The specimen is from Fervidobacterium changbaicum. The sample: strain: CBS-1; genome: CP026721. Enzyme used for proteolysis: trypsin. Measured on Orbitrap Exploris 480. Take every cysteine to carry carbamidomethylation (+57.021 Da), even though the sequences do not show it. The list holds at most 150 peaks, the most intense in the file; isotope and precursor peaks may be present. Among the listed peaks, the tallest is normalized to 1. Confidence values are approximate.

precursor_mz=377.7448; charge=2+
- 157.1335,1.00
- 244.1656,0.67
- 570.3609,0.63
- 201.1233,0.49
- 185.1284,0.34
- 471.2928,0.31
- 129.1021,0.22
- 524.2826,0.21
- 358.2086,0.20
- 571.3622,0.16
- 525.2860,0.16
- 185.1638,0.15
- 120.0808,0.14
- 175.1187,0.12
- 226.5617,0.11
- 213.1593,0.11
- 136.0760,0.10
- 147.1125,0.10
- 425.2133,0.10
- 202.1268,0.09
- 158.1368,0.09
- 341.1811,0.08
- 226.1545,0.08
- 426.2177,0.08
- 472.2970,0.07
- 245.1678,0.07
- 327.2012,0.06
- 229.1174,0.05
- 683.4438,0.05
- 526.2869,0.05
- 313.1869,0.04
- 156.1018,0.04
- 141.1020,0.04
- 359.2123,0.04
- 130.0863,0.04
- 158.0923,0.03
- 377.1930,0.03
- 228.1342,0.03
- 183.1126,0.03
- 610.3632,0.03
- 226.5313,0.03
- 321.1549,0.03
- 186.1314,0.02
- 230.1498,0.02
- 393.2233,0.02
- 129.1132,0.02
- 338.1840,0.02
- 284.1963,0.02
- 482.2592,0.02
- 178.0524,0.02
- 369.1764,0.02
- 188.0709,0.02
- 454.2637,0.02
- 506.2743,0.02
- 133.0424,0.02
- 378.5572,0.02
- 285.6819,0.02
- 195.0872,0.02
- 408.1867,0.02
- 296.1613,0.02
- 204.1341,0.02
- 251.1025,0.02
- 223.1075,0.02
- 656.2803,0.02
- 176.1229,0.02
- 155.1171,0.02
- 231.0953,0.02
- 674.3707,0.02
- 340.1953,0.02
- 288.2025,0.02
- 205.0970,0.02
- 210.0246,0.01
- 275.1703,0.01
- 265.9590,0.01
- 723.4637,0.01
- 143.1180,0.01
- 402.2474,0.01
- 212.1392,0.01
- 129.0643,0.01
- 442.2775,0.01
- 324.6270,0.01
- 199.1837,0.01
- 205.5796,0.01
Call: ALVLNPK [very high]
Mods: none
Calculated mass: 753.4749 Da
Share of listed intensity explained: 64%
Backbone bonds with an ion: 6 of 6
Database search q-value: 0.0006
Source protein: ABC transporter ATP-binding protein (CBS1_04820, A0ABX5QRQ2)
Order not shown by the fragments: none
What each peak is:
y1: 147.1125
y2: 244.1656
y3: 358.2086
y4: 471.2928
y5: 570.3609
y5^2: 285.6819
y6: 683.4438
b2: 185.1284
b3: 284.1963
y1-H2O: 129.1021
y1-NH3: 130.0863
y2-H2O: 226.1545
y3-H2O: 340.1953
y3-NH3: 341.1811
y4-NH3: 454.2637
a2: 157.1335
internal LV-CO: 185.1638
internal LV: 213.1593
internal LN: 228.1342
internal VLN: 327.2012
a2 iso1: 158.1368
b2 iso1: 186.1314
y2 iso1: 245.1678
y3 iso1: 359.2123
y4 iso1: 472.2970
y5 iso1: 571.3622